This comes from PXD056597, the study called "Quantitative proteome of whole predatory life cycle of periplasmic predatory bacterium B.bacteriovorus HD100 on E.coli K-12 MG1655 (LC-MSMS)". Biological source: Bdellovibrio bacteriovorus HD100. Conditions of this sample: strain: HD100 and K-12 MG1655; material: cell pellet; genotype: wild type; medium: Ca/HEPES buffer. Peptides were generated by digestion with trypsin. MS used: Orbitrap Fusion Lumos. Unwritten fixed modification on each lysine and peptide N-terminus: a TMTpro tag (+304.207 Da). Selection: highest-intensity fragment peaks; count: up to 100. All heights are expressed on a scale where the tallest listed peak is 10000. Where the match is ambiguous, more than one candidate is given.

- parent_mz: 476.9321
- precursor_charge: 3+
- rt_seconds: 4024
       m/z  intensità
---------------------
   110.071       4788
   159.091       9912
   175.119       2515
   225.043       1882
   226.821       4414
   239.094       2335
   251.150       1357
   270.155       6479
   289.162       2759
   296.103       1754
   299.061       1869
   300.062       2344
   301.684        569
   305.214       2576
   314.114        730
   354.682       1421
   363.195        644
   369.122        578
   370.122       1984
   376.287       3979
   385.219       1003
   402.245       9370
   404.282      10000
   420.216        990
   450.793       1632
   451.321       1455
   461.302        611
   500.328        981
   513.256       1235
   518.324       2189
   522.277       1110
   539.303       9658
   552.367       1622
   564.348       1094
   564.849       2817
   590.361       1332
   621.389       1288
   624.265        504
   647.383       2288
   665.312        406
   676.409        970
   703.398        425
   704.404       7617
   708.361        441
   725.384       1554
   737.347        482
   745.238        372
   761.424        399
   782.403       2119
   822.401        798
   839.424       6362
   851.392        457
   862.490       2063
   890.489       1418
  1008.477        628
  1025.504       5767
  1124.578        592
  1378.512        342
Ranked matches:
1. VWGGWHLNR - 99%
Modified residues: only the fixed ones | Chemical formula: C61[13C]7H98N18[15N]2O14 | Monoisotopic mass: 1427.7747 Da | Error: -0.2 ppm | Cleavages seen: 8 of 8 | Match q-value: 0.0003 | From protein: Uncharacterized protein (Bd2429, Q6MKG4) | Protein positions: 865-873 | Taxon: Bdellovibrio bacteriovorus | Measured neutral mass: 1427.774 Da
Fragment assignments: 175.119 y1 | 289.162 y2 | 402.245 y3 | 539.303 y4 | 270.155 y4^2+ | 725.384 y5 | 363.195 y5^2+ | 782.403 y6 | 839.424 y7 | 420.216 y7^2+ | 1025.504 y8 | 513.256 y8^2+ | 404.282 b1 | 590.361 b2 | 647.383 b3 | 704.404 b4 | 890.489 b5 | 385.219 y3-17 | 522.277 y4-17 | 708.361 y5-17 | 354.682 y5-17^2+ | 822.401 y7-17 | 1008.477 y8-17 | 376.287 a1 | 676.409 a4 | 862.490 a5 | 251.150 internal HL | 110.071 immonium H | 159.091 immonium W | 305.214 tag ion